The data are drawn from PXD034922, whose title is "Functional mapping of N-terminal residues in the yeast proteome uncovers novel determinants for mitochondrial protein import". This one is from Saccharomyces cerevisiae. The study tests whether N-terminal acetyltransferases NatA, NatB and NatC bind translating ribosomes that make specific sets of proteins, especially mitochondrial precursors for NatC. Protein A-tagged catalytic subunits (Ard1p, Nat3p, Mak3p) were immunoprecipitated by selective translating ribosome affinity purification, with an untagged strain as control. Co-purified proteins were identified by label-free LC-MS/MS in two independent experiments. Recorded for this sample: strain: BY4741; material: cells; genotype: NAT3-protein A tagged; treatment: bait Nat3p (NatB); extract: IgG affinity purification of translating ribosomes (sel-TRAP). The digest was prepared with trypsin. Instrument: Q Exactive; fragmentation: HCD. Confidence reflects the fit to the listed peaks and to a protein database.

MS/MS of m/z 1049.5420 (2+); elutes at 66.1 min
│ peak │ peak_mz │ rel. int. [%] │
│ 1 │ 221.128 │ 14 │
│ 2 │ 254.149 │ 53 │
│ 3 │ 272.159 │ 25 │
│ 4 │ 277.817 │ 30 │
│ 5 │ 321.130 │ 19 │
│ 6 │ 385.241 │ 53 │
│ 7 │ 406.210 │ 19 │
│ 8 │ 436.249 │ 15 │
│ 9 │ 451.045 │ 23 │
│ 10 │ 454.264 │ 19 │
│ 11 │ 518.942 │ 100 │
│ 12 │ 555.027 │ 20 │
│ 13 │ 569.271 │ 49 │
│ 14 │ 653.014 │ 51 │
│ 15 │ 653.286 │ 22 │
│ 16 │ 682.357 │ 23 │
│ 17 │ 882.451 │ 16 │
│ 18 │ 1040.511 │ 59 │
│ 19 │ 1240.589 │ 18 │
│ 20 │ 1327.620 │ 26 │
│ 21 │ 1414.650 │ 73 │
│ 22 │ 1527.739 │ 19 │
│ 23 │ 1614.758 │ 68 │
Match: GTILVSLSSAEGSDVLYMQK
Estimated probability: 0.99
Also possible: none found
PTMs: none | Calculated mass: 2097.0664 Da | Precursor error: +1.5 ppm | Share of listed intensity explained: 60% | Bonds covered: 11 of 19 | Source protein: LSM complex subunit LSM7 (LSM7, P53905) | Organism: Saccharomyces cerevisiae | Neutral mass: 2097.069 Da
Peak labels:
ion	m/z
y3	406.210
y4	569.271
y5	682.357
y9	1040.511
y11	1240.589
y12	1327.620
y13	1414.650
y14	1527.739
y15	1614.758
b3	272.159
b4	385.241
b3-H2O	254.149